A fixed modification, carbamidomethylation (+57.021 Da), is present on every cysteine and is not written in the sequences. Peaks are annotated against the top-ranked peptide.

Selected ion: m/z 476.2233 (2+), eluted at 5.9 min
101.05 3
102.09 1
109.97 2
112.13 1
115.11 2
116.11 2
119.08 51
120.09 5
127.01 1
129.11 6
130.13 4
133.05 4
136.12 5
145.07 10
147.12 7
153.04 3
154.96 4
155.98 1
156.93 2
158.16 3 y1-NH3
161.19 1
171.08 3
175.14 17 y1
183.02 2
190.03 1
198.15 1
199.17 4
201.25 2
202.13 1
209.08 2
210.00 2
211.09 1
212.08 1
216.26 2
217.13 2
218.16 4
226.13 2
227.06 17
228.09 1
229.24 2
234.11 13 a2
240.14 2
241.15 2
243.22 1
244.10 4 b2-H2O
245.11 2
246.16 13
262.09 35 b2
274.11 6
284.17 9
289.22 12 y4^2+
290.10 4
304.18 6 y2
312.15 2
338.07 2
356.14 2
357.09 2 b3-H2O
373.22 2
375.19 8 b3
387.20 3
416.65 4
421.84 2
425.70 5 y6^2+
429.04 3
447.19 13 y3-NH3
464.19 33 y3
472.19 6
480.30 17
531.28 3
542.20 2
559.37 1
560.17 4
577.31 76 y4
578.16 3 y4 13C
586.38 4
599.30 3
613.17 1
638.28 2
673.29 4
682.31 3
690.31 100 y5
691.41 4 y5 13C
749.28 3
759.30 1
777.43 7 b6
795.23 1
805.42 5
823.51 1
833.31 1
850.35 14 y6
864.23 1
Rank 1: TCLICER
How sure: 90%
Alternative assignments: SSAEDSLSR (5%)
Elemental formula: C37H66N12O13S2
Calculated monoisotopic mass: 950.4314 Da
Mass error: +0.7 ppm
Share of listed intensity explained: 55%
Neutral mass: 950.432 Da

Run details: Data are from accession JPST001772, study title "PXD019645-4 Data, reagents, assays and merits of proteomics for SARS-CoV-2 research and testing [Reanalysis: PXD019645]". Proteins were proteolysed with trypsin. Run on Orbitrap Fusion Lumos. The fragment scans are low resolution (about ±0.5 m/z).